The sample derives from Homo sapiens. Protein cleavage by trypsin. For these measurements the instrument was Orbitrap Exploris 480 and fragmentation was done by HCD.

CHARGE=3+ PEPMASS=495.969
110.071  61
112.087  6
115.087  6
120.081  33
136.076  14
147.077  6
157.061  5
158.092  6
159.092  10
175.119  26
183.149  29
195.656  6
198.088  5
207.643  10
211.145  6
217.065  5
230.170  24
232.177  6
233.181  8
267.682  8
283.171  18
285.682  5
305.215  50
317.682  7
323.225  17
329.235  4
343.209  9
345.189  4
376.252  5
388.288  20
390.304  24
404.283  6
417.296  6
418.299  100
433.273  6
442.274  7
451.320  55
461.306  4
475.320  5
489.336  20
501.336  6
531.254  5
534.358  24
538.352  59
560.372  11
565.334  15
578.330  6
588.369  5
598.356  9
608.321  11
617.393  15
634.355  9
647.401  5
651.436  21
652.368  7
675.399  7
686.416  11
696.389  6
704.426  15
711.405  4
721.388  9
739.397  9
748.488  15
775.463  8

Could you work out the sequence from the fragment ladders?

For the precursor at m/z 495.969 in charge state 3+, the neutral mass is 1484.885 Da.

b ions, from the N-terminus, starting at a proton (1.007):
b1 418.299: +417.292 = L/I with the terminal +304.21
b2 489.336: +71.037 = A
b3 560.372: +71.036 = A
b4 617.393: +57.021 = G
b5 704.426: +87.033 = S
b6 775.463: +71.037 = A
Between the last b ion and the whole peptide (MH+ - H2O): 692.42 = a gap, not read here

Reading, N- to C-terminus: (+304.21)-LAAGSA[692.42 Da] (unresolved stretches are given as masses). L stands for leucine or isoleucine, which have the same mass.

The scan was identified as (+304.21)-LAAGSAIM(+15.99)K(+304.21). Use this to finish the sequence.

692.42 Da is IM(+15.99)K(+304.21), whose residues add up to 692.422.
Whole peptide: calculated 1484.888 Da, measured 1484.885.

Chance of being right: 99%
Identified fragments: 305.22 -> cleaved tag, 390.30 -> a1, 418.30 -> b1, 451.32 -> y1, 489.34 -> b2, 534.36 -> y2-CH4SO, 560.37 -> b3, 598.36 -> y2, 617.39 -> b4, 686.42 -> b5-H2O, 704.43 -> b5, 775.46 -> b6